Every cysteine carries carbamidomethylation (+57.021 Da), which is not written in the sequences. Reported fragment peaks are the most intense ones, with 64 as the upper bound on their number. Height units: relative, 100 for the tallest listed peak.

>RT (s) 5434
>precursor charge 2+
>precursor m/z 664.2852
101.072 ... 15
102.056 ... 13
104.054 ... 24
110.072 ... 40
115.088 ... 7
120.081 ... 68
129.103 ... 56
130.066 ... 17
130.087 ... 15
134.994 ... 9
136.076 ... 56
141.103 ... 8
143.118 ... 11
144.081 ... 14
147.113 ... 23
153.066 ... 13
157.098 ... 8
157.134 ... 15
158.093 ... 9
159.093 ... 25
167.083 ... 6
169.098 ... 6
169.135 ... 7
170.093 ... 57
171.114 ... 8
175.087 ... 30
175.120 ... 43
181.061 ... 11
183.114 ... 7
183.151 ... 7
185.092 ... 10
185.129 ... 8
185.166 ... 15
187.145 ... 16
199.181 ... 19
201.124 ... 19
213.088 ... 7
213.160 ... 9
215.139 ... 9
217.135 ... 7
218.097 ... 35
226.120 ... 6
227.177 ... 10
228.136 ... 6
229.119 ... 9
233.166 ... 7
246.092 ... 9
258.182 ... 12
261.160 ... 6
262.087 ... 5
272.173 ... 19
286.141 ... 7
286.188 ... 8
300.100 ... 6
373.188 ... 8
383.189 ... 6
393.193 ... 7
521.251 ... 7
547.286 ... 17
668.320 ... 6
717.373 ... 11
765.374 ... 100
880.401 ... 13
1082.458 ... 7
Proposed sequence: NM(ox)WDPFQSMR (favoured); alternatively NMW(ox)DPFQSMR (outside chance)
Same sequence; the site is what is uncertain.
Source protein: Small soluble cyt c (naxL, Q1Q7P4)
Protein positions: 34-43
Neutral mass: 1326.556 Da
Peak labels (first sequence): 175.120: y1 +R | 393.193: y3 +SM | 521.251: y4 +Q | 668.320: y5 +F | 765.374: y6 +P | 383.189: y6^2 | 880.401: y7 +D | 262.087: b2 +NM(ox) | 158.093: y1-NH3 | 373.188: int PFQ | 101.072: imm. Q | 104.054: imm. M | 120.081: imm. F | 159.093: imm. W

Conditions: Species listed for the study: Candidatus Kuenenia stuttgartensis and Candidatus Brocadia sapporoensis. Sample conditions: material: enrichment culture biomass. Proteolysis was carried out with trypsin. For these measurements the instrument was Q Exactive and fragmentation was done by HCD.